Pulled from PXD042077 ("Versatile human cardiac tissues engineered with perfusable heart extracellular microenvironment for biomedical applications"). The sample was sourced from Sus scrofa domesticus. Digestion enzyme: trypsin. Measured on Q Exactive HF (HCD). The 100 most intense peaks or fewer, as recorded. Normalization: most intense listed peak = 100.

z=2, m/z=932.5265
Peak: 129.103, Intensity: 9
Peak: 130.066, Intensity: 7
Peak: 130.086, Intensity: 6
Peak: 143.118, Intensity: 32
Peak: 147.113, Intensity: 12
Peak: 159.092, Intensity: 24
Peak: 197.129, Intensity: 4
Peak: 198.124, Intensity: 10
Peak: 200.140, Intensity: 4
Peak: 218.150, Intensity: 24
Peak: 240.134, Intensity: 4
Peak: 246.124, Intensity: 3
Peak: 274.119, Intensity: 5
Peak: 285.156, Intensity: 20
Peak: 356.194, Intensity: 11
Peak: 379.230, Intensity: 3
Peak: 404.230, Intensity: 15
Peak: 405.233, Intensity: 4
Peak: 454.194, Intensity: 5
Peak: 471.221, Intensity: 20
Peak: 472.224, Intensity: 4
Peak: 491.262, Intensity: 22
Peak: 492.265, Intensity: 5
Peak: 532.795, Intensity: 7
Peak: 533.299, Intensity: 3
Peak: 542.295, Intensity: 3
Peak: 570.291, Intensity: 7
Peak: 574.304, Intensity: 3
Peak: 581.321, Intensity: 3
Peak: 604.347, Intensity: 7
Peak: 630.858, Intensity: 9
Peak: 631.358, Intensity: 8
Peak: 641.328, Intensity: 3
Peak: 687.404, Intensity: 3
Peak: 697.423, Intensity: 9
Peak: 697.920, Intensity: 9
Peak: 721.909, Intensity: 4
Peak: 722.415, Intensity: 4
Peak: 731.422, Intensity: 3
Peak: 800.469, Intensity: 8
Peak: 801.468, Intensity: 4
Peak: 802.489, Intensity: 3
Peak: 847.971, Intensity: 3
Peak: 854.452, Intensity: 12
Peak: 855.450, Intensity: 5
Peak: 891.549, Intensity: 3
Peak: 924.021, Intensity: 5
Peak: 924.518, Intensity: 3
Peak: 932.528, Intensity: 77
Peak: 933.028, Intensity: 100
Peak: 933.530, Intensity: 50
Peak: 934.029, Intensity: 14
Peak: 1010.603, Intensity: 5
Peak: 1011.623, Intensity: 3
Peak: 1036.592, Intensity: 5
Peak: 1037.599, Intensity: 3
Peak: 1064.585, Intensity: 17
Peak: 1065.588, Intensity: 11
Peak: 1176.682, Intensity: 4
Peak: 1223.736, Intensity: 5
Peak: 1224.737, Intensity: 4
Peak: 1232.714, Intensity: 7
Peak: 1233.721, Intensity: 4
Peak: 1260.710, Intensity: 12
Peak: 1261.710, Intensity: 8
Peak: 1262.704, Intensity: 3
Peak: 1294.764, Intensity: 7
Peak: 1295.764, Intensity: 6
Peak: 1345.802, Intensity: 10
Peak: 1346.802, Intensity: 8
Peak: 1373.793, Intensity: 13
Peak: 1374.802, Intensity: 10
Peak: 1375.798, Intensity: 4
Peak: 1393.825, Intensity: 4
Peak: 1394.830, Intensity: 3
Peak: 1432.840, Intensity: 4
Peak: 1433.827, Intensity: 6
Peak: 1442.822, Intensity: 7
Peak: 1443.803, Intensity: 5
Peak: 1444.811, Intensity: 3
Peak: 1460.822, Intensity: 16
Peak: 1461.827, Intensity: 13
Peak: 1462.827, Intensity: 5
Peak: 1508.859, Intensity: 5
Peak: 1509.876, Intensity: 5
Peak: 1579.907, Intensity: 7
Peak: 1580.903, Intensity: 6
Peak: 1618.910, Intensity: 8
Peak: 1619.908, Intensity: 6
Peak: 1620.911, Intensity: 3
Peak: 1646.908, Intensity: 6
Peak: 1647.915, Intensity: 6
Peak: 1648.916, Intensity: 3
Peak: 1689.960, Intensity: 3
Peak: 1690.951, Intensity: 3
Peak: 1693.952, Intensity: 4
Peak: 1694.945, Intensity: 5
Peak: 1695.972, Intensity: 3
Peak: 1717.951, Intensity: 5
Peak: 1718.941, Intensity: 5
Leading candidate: [Carbamidomethyl]-INADVAGRPLPVISWAK
Probability correct: 80%
Neutral mass: 1863.038 Da
Fragment annotation: 129.103 y1-H2O, 130.086 y1-NH3, 143.118 a1, 147.113 y1, 159.092 immonium W, 197.129 int(PV), 200.140 y2-H2O, 218.150 y2, 246.124 int(SW-CO), 274.119 int(SW), 285.156 b2, 356.194 b3, 404.230 y3, 405.233 y3 isotope, 454.194 b4-NH3, 471.221 b4, 472.224 b4 isotope, 491.262 y4, 492.265 y4 isotope, 532.795 b10^2+, 533.299 b10^2+ isotope, 542.295 a5, 570.291 b5, 581.321 b11^2+, 604.347 y5, 630.858 b12^2+, 631.358 b12^2+ isotope, 641.328 b6, 687.404 b13^2+, 697.423 y13^2+, 697.920 y13^2+ isotope, 721.909 b14-H2O^2+, 722.415 b14-H2O^2+ isotope, 800.469 y7, 801.468 y7 isotope, 854.452 b8, 855.450 b8 isotope, 924.021 prec-NH3^2+, 924.518 prec-NH3^2+ isotope, 932.528 prec^2+, 933.028 prec^2+ isotope, 933.530 prec^2+ 2nd isotope, 934.029 prec^2+ 3rd isotope, 1010.603 y9, 1036.592 a10, 1037.599 a10 isotope, 1064.585 b10, 1065.588 b10 isotope, 1223.736 y11, 1224.737 y11 isotope, 1232.714 a12, 1233.721 a12 isotope, 1260.710 b12, 1261.710 b12 isotope, 1262.704 b12 2nd isotope, 1294.764 y12, 1295.764 y12 isotope, 1345.802 a13, 1346.802 a13 isotope, 1373.793 b13, 1374.802 b13 isotope, 1375.798 b13 2nd isotope, 1393.825 y13, 1394.830 y13 isotope, 1442.822 b14-H2O, 1443.803 b14-NH3, 1444.811 b14-NH3 isotope, 1460.822 b14, 1461.827 b14 isotope, 1462.827 b14 2nd isotope, 1508.859 y14, 1579.907 y15, 1580.903 y15 isotope, 1618.910 a15, 1619.908 a15 isotope, 1620.911 a15 2nd isotope, 1646.908 b15, 1647.915 b15 isotope, 1648.916 b15 2nd isotope, 1693.952 y16, 1694.945 y16 isotope, 1717.951 b16, 1718.941 b16 isotope